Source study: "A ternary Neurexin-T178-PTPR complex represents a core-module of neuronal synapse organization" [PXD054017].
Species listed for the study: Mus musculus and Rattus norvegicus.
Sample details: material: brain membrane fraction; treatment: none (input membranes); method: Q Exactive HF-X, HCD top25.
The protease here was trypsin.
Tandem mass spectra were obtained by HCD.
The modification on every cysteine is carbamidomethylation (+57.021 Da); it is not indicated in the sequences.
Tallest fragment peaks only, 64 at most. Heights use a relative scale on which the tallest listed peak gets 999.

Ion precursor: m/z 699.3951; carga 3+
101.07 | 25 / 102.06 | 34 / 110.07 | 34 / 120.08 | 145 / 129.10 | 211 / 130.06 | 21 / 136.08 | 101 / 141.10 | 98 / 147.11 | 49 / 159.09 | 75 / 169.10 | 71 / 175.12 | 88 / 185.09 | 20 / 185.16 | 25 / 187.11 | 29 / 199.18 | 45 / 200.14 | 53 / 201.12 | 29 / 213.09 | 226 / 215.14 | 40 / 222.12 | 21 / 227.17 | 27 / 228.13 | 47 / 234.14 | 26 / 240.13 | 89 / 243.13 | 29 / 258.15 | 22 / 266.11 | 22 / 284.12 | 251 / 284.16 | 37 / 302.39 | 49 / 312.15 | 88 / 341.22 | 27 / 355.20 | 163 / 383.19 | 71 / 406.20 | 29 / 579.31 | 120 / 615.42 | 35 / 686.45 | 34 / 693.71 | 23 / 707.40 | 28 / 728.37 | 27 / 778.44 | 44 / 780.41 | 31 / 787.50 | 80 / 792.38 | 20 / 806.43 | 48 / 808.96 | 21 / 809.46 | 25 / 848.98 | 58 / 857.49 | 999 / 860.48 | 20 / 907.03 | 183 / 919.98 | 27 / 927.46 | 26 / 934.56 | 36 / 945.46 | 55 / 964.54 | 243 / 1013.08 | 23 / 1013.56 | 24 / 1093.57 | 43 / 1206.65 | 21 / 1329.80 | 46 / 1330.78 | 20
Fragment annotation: immonium Q at 101.07 | immonium F at 120.08 | a_2 at 141.10 | b_2 at 169.10 | y_1 at 175.12 | internal-PD-CO at 185.09 | internal-LL-CO at 199.18 | internal-PD at 213.09 | internal-TL at 215.14 | internal-LL at 227.17 | b_3-H2O at 266.11 | b_3 at 284.12 | internal-PDV at 312.15 | a_4 at 355.20 | b_4 at 383.19 | y_5 at 615.42 | y_6 at 686.45 | parent-NH3^3+ at 693.71 | y_7 at 787.50 | y_14^2+ at 808.96 | y_14^2+ iso1 at 809.46 | y_15-NH3^2+ at 848.98 | y_15^2+ at 857.49 | y_16^2+ at 907.03 | y_8 at 934.56 | y_17^2+ at 964.54 | y_18^2+ at 1013.08 | y_12 at 1329.80
Best hit: APDVPMRPGQLFTATLLLR [99%]
Modified residues: none
Theoretical neutral mass: 2095.1612 Da
Precursor mass error: +1.1 ppm
Explained intensity: 67%
Protein match: Transmembrane protein 132A (Tmem132a, Q922P8)